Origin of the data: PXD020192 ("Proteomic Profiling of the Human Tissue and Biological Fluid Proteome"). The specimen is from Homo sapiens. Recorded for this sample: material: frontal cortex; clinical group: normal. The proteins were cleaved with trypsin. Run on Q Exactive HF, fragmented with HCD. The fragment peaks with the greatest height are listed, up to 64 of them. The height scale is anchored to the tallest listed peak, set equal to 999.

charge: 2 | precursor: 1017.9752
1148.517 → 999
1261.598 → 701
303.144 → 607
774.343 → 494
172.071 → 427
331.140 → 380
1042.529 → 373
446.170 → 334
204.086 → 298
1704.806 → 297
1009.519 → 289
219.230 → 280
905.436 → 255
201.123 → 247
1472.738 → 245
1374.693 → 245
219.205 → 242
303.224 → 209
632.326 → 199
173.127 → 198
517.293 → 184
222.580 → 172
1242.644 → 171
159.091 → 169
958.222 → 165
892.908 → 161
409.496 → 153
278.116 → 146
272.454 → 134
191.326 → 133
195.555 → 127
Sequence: (cam)-SWDTNLIEC(cam)NLDQELK (0.30)
Neutral mass: 2033.936 Da
Assigned peaks:
imm(W)	159.091
a2	303.144
b2	331.140
b3	446.170
y4	517.293
y5	632.326
b6	774.343
y9	1148.517
y10	1261.598
y11	1374.693
y14	1704.806